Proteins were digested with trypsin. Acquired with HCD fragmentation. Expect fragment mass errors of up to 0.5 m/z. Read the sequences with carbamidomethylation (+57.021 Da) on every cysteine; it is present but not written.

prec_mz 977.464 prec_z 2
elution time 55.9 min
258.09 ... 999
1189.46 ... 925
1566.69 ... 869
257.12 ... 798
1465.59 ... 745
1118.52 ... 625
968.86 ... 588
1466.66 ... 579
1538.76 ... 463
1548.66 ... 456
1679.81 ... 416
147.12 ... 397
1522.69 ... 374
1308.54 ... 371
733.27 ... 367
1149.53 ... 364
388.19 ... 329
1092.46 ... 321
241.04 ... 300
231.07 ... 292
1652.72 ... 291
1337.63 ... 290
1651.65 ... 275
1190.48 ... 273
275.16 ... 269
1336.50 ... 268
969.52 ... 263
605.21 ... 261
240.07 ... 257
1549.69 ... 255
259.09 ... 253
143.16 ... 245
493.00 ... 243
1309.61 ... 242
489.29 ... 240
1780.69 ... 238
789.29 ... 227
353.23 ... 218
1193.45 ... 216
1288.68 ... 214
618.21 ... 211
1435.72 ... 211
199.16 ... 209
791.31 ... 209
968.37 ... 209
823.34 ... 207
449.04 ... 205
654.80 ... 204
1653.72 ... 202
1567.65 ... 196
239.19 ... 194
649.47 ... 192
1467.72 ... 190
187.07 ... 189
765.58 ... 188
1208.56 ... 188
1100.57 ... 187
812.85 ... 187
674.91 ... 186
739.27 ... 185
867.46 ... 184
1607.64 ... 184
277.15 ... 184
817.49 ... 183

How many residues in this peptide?
17 amino acid residues.

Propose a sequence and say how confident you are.
EEDGAFRPSEAFETLQK
Est. probability: 99%
Runners-up: -

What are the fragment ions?
258.09 (y2-NH3+), 1189.46 (b11+), 1566.69 (b14+), 257.12 (y2-H2O+), 1465.59 (b13+), 1118.52 (b10+), 968.86 (prec-H2O++), 1466.66 (b13+ 13C), 1548.66 (b14-H2O+), 1679.81 (b15+), 147.12 (y1+), 733.27 (b13++), 1149.53 (y10+), 388.19 (y3+), 241.04 (b2-H2O+), 231.07 (a2+), 1190.48 (b11+ 13C), 275.16 (y2+), 1336.50 (b12+), 1549.69 (b14-H2O+ 13C), 259.09 (b2+), 489.29 (y4+), 1288.68 (y11-NH3+), 618.21 (y5+), 1435.72 (y12-NH3+), 1567.65 (b14+ 13C), 765.58 (y6+)

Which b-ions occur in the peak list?
b2, b10, b11, b12, b13, b14 and b15.

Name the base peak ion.
Assignment for m/z 258.09: y2-NH3+, i.e. the last 2 residues (QK), charge 1+ after loss of ammonia.

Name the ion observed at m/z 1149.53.
Ion: y10+. m/z: 1149.53. Corresponds to the last 10 residues (PSEAFETLQK), charge 1+.